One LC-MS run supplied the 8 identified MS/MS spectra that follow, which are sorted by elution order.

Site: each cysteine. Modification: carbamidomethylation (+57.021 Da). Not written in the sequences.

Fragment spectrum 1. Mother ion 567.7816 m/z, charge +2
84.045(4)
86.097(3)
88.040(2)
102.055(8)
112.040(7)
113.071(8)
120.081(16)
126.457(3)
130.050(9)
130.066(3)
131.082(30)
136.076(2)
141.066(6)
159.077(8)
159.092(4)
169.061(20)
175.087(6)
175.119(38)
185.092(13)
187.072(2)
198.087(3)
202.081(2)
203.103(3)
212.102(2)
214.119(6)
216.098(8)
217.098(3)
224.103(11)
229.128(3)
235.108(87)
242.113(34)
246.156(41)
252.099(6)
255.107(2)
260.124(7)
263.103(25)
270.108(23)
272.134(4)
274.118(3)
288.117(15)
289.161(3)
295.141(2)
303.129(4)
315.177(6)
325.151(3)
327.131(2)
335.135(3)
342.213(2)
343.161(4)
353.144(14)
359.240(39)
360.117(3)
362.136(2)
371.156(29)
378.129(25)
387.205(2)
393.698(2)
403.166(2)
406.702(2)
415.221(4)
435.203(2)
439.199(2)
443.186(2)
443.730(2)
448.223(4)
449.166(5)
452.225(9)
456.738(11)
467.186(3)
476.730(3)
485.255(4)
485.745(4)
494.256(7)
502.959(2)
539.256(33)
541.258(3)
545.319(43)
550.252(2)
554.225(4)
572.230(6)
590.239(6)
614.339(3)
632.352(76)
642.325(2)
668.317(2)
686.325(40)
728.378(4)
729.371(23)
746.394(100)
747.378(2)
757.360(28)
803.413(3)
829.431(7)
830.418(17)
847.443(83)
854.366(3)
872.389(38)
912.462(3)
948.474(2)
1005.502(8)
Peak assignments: 175.12 -> y1 +R, 246.16 -> y2 +A, 359.24 -> y3 +L, 545.32 -> y4 +W, 632.35 -> y5 +S, 746.39 -> y6 +N, 847.44 -> y7 +T, 1005.50 -> y9 +GT, 130.05 -> b1 +[+42.0106]-S, 187.07 -> b2 +G, 288.12 -> b3 +T, 590.24 -> b6 +TNS, 229.13 -> y2-NH3, 342.21 -> y3-NH3, 614.34 -> y5-H2O, 728.38 -> y6-H2O, 729.37 -> y6-NH3, 829.43 -> y7-H2O, 830.42 -> y7-NH3, 415.22 -> y7-H2O^2, 494.26 -> y9-H2O^2, 169.06 -> b2-H2O, 270.11 -> b3-H2O, 371.16 -> b4-H2O, 572.23 -> b6-H2O, 872.39 -> b8-NH3, 102.06 -> a1, 159.08 -> a2, 260.12 -> a3, 185.09 -> int(TT-H2O), 198.09 -> int(TN-H2O), 202.08 -> int(NS), 203.10 -> int(TT), 216.10 -> int(TN), 274.12 -> int(SW), 303.13 -> int(TNS), 387.21 -> int(SWL), 86.10 -> imm L/I, 159.09 -> imm W
Candidates, best first: {"[+42.0106]-SGTTNSWLAR": "99%"}
Cleavages seen: 9 of 9 | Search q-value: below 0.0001 | From protein: Uncharacterized protein (SMACR_04368, A0A8S8ZEX7)
Apparently also in the isolation window: DFDAFSYNR [z=2] - 263.10 -> b2, 289.16 -> y2, 378.13 -> b3, 449.17 -> b4, 452.23 -> y3, 539.26 -> y4, 686.33 -> y5, 757.36 -> y6

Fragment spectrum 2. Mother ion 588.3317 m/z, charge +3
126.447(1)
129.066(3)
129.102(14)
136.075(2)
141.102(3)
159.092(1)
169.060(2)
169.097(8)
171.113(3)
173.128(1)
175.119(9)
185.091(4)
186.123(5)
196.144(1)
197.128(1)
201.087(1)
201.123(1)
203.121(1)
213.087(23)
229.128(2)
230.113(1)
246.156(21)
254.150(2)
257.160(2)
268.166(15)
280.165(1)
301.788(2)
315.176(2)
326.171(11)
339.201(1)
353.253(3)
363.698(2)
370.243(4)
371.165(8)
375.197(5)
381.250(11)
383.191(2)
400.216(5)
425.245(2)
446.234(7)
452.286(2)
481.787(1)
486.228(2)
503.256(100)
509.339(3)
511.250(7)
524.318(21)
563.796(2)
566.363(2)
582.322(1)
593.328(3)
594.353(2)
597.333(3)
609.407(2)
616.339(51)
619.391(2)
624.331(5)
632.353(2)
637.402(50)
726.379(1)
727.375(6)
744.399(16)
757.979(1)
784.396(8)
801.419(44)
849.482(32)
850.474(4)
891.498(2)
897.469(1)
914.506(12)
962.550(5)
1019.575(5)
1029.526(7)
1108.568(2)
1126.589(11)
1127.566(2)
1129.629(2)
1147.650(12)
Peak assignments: 175.12 -> y1 +R, 246.16 -> y2 +A, 375.20 -> y3 +E, 446.23 -> y4 +A, 503.26 -> y5 +G, 616.34 -> y6 +I, 744.40 -> y7 +Q, 801.42 -> y8 +G, 914.51 -> y9 +L, 1029.53 -> y10 +D, 1126.59 -> y11 +P, 563.80 -> y11^2, 129.07 -> b2 +AG, 257.16 -> b3 +K, 425.25 -> b5 +PA, 524.32 -> b6 +V, 637.40 -> b7 +L, 849.48 -> b9 +PD, 481.79 -> b10^2 +L, 1147.65 -> b12 +GQ, 229.13 -> y2-NH3, 486.23 -> y5-NH3, 727.38 -> y7-NH3, 363.70 -> y7-H2O^2, 784.40 -> y8-NH3, 897.47 -> y9-NH3, 1108.57 -> y11-H2O, 169.10 -> b4-NH3^2, 254.15 -> b6-NH3^2, 619.39 -> b7-H2O, 1129.63 -> b12-H2O, 609.41 -> a7, 582.32 -> parent-H2O^3, 171.11 -> int(AV), 185.09 -> int(PD-CO), 186.12 -> int(GK), 201.09 -> int(AE), 213.09 -> int(PD), 268.17 -> int(PAV), 326.17 -> int(LPD), 381.25 -> int(PAVL), 383.19 -> int(PDLG), 511.25 -> int(PDLGQ), 593.33 -> int(PAVLPD), 624.33 -> int(PDLGQI)
Candidates, best first: {"AGKPAVLPDLGQIGAEAR": "99%"}
Cleavages seen: 15 of 17 | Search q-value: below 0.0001 | From protein: GB1/RHD3-type G domain-containing protein (SEY1, A0A8S8ZF01)

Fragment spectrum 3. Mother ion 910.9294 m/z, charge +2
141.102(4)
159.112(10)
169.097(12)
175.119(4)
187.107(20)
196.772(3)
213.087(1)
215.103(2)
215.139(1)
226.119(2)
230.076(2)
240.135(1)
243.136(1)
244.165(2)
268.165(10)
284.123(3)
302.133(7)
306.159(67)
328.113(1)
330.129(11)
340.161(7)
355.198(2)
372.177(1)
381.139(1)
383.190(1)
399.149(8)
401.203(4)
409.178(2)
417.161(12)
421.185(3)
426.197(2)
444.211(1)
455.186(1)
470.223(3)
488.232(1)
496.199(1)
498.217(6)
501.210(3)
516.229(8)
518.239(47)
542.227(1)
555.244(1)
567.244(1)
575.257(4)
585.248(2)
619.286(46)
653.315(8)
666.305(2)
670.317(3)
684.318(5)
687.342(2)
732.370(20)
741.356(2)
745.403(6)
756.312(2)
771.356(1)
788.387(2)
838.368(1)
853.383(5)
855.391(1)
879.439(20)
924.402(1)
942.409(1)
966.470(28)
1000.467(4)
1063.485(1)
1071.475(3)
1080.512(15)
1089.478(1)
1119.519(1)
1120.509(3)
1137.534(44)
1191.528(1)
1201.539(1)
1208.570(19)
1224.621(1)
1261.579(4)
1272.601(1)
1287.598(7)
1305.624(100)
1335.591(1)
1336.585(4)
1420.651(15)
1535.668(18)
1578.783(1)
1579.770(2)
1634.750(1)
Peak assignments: 175.12 -> y1 +R, 306.16 -> y2 +M, 421.19 -> y3 +D, 518.24 -> y4 +P, 619.29 -> y5 +T, 732.37 -> y6 +I, 879.44 -> y7 +F, 966.47 -> y8 +S, 1080.51 -> y9 +N, 1137.53 -> y10 +G, 1208.57 -> y11 +A, 1305.62 -> y12 +P, 653.32 -> y12^2, 1420.65 -> y13 +D, 1535.67 -> y14 +D, 1634.75 -> y15 +V, 187.11 -> b2 +VS, 401.20 -> b4 +VD, 516.23 -> b5 +D, 684.32 -> b7 +PA, 855.39 -> b9 +GN, 942.41 -> b10 +S, 1089.48 -> b11 +F, 501.21 -> y4-NH3, 1063.49 -> y9-NH3, 1119.52 -> y10-H2O, 1120.51 -> y10-NH3, 169.10 -> b2-H2O, 268.17 -> b3-H2O, 383.19 -> b4-H2O, 498.22 -> b5-H2O, 666.31 -> b7-H2O, 924.40 -> b10-H2O, 1071.48 -> b11-H2O, 159.11 -> a2, 488.23 -> a5, 213.09 -> int(DP), 215.10 -> int(VD), 215.14 -> int(IT), 226.12 -> int(PAG), 284.12 -> int(DPA), 302.13 -> int(SVD), 328.11 -> int(DDP), 330.13 -> int(VDD), 340.16 -> int(PAGN), 399.15 -> int(DDPA), 417.16 -> int(SVDD)
Candidates, best first: {"VSVDDPAGNSFITPDMR": "99%"}
Cleavages seen: 15 of 16 | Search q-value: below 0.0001 | From protein: Zinc finger ZPR1-type domain-containing protein (SMACR_06257, A0A8S8ZHM8)

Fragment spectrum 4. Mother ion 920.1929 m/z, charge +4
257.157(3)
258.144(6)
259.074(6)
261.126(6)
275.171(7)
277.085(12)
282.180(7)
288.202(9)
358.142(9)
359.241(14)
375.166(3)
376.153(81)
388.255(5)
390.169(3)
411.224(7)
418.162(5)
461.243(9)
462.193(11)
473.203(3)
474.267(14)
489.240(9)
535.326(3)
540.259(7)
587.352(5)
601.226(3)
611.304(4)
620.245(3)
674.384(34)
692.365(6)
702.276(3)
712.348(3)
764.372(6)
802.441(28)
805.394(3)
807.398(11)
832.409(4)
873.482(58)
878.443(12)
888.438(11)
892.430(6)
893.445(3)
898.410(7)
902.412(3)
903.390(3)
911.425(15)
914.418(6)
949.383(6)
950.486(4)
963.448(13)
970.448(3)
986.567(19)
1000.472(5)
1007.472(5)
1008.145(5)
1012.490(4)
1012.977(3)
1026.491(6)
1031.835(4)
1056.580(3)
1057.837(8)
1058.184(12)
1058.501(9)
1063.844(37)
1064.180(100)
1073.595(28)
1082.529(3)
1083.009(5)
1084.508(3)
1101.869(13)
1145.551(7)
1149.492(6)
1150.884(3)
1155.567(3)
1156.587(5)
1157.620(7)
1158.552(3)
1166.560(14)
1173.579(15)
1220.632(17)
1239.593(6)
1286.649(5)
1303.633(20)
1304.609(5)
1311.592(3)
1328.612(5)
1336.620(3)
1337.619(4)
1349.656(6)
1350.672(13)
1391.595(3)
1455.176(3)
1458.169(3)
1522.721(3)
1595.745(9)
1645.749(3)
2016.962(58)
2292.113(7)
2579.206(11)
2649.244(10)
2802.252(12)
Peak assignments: 275.17 -> y2 +QK, 388.26 -> y3 +L, 535.33 -> y4 +F, 411.22 -> y7^2 +TNA, 950.49 -> y8 +E, 1166.56 -> y10 +TD, 1303.63 -> y11 +H, 2016.96 -> y17, 1082.53 -> y18^2 +F, 2292.11 -> y19 +K, 1239.59 -> y21^2 +GE, 2579.21 -> y22 +T, 1063.84 -> y28^3, 376.15 -> b3 +VEM[+15.9949], 489.24 -> b4 +I, 1645.75 -> b29^2, 257.16 -> y2-H2O, 258.14 -> y2-NH3, 764.37 -> y13-NH3^2, 1000.47 -> y17-NH3^2, 358.14 -> b3-H2O, 1058.50 -> b19-H2O^2, 461.24 -> a4, 282.18 -> int(IPA), 390.17 -> int(EM[+15.9949]I), 473.20 -> int(PPYD), 611.30 -> int(PALEEA), 1064.18 -> y28^3+i
Candidates, best first: {"VEM[+15.9949]IPALEEATGEKFPPYDQLHTDETNAFLQK": "90%"}
Cleavages seen: 14 of 31 | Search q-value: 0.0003 | From protein: lysine--tRNA ligase (SMACR_01083, A0A8S8ZWU0)

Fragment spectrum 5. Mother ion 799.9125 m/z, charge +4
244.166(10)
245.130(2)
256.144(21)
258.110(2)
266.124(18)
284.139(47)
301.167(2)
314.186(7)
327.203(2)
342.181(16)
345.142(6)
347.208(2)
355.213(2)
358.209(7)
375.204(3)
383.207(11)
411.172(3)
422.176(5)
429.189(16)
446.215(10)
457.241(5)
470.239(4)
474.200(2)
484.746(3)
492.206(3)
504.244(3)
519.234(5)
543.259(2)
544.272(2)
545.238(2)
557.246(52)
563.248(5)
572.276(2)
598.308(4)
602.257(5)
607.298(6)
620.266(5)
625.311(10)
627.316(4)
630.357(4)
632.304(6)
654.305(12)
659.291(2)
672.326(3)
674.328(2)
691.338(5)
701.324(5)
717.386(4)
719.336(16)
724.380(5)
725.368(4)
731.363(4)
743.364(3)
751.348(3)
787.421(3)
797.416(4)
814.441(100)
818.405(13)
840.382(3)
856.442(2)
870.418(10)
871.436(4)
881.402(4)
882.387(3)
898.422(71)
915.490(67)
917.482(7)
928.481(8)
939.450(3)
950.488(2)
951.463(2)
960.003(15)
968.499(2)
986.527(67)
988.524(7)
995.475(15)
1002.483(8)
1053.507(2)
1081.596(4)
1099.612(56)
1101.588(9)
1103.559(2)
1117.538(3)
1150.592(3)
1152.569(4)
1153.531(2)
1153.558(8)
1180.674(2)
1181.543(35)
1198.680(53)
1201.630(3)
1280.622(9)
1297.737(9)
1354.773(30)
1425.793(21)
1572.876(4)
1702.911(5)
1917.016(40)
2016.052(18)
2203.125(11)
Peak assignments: 244.17 -> y2 +PK, 358.21 -> y3 +N, 630.36 -> y6 +GSK, 717.39 -> y7 +S, 814.44 -> y8 +P, 915.49 -> y9 +T, 986.53 -> y10 +A, 1099.61 -> y11 +L, 1198.68 -> y12 +V, 1297.74 -> y13 +V, 1354.77 -> y14 +G, 1572.88 -> y16 +FA, 1917.02 -> y20, 1101.59 -> y22^2 +WV, 429.19 -> b3 +YQH, 557.25 -> b4 +Q, 654.31 -> b5 +P, 751.35 -> b6 +P, 898.42 -> b7 +F, 995.48 -> b8 +P, 1181.54 -> b9 +W, 1280.62 -> b10 +V, 797.42 -> y8-NH3, 1081.60 -> y11-H2O, 1180.67 -> y12-H2O, 950.49 -> y20-NH3^2, 881.40 -> b7-NH3, 632.30 -> b10-NH3^2, 1153.56 -> a9, 245.13 -> int(PF), 256.14 -> int(PW-CO), 258.11 -> int(GAE), 266.12 -> int(QH), 284.14 -> int(PW), 327.20 -> int(AGVV), 342.18 -> int(PPF), 345.14 -> int(SGAE), 375.20 -> int(FAGV), 383.21 -> int(PWV), 457.24 -> int(PSGSK), 470.24 -> int(QPPF), 625.31 -> int(PPFPW), 724.38 -> int(PPFPWV)
Candidates, best first: {"YQHQPPFPWVSGAEFAGVVLATPSGSKNPK": "99%"}
Cleavages seen: 20 of 29 | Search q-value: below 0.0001 | From protein: Enoyl reductase (ER) domain-containing protein (SMACR_01624, A0A8S9A326)

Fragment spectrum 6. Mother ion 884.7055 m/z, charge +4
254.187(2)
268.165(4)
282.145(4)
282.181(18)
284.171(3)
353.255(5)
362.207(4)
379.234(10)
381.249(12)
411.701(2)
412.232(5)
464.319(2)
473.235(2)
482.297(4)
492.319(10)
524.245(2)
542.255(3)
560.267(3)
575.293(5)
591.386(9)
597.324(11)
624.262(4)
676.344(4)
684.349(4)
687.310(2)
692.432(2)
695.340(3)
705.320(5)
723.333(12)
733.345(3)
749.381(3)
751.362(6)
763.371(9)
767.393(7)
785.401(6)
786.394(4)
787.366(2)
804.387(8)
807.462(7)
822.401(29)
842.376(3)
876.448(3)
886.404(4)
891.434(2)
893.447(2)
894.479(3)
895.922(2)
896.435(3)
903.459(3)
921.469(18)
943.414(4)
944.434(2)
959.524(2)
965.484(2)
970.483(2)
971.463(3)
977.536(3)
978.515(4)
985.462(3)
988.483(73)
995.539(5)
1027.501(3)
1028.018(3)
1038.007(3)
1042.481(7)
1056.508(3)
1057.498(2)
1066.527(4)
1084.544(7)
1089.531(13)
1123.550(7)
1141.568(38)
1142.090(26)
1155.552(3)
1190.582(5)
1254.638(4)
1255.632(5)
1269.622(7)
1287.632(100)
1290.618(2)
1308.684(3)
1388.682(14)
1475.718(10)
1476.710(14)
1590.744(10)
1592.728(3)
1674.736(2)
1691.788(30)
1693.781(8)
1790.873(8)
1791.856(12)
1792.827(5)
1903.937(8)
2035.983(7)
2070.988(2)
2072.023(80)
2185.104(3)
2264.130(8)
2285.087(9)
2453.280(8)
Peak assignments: 284.17 -> y2 +HK, 412.23 -> y4 +GA, 575.29 -> y5 +Y, 676.34 -> y6 +T, 763.37 -> y7 +S, 891.43 -> y8 +Q, 988.48 -> y9 +P, 1089.53 -> y10 +T, 1190.58 -> y11 +T, 1287.63 -> y12 +P, 1388.68 -> y13 +T, 1475.72 -> y14 +S, 1590.74 -> y15 +D, 1691.79 -> y16 +T, 1790.87 -> y17 +V, 895.92 -> y17^2, 1903.94 -> y18 +I, 2072.02 -> y20 +PA, 2185.10 -> y21 +L, 362.21 -> b3 +VVY, 751.36 -> b7, 822.40 -> b8 +A, 921.47 -> b9 +V, 1084.54 -> b10 +Y, 1141.57 -> b11 +G, 1254.64 -> b12 +L, 970.48 -> y9-H2O, 971.46 -> y9-NH3, 1269.62 -> y12-H2O, 787.37 -> y15-NH3^2, 1027.50 -> y20-H2O^2, 1028.02 -> y20-NH3^2, 2264.13 -> y22-H2O, 733.35 -> b7-H2O, 804.39 -> b8-H2O, 903.46 -> b9-H2O, 1066.53 -> b10-H2O, 1123.55 -> b11-H2O, 268.17 -> int(GLP), 282.18 -> int(LPA), 379.23 -> int(PLPA), 381.25 -> int(GLPL), 482.30 -> int(PAIVT), 492.32 -> int(PLPAI), 591.39 -> int(PLPAIV), 597.32 -> int(PAIVTD), 1255.63 -> b12+i, 1476.71 -> y14+i
Candidates, best first: {"VVYSSSQAVYGLPLPAIVTDSTPTTPQSTYGAHK": "99%"}
Cleavages seen: 25 of 33 | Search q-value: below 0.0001 | From protein: NAD-dependent epimerase/dehydratase domain-containing protein (SMACR_09186, A0A8S8ZFX3)

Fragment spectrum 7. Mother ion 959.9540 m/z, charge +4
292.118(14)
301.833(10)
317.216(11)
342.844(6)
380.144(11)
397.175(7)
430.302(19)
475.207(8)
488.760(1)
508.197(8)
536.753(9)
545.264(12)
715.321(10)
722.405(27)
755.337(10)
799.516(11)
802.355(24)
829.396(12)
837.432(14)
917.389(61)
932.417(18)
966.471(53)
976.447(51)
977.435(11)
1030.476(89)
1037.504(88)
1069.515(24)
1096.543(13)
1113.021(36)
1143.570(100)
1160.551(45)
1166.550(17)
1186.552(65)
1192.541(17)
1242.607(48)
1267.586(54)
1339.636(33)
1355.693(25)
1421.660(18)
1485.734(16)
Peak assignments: 317.22 -> y3 +GLK, 430.30 -> y4 +L, 722.41 -> y6 +YE, 837.43 -> y7 +D, 966.47 -> y8 +E, 1037.50 -> y9 +A, 1166.55 -> y10 +E, 1267.59 -> y11 +T, 1485.73 -> y13 +FA, 829.40 -> b8, 976.45 -> b9 +M[+15.9949], 545.26 -> b10^2 +L, 1160.55 -> b11 +A, 536.75 -> b10-NH3^2
Candidates, best first: {"KQGDGETIM[+15.9949]LAPYPTFESQLEFATEAEDYELGLK": "90%"}
Cleavages seen: 13 of 33 | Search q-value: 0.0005 | From protein: Valine--tRNA ligase, mitochondrial (SMACR_05409, A0A8S8ZMW2)

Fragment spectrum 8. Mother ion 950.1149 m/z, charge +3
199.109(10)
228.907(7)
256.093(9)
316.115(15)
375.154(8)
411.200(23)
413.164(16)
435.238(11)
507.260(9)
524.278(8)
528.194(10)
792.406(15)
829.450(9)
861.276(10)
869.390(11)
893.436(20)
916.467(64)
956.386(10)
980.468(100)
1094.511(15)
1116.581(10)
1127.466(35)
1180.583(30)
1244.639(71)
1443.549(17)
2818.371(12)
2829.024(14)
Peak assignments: 435.24 -> y3 +LM[+15.9949]R, 893.44 -> y7, 980.47 -> y8 +S, 1180.58 -> y10 +SL, 316.12 -> b3 +DAE, 413.16 -> b4 +P, 956.39 -> b9, 916.47 -> y8-CH4SO, 1116.58 -> y10-CH4SO, 528.19 -> int(PEADD)
Candidates, best first: {"DAEPEADDILDEEILSLSTEDILM[+15.9949]R": "90%"}
Cleavages seen: 7 of 24 | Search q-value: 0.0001 | From protein: 26S proteasome regulatory subunit 6A (SMACR_07333, A0A8S8ZH55)

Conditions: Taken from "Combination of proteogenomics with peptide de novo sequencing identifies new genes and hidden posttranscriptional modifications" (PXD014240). organism=Sordaria macrospora. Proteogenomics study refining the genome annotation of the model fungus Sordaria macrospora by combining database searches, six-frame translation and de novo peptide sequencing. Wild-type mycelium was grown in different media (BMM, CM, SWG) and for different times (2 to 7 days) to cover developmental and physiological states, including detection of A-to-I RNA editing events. Sample conditions: strain: R19027 (wild type); genotype: wild type; genome: PRJNA391581; material: mycelium; time: 7 days; medium: BMM liquid medium; method: trypsin digestion, pH 8. Proteins were digested with trypsin.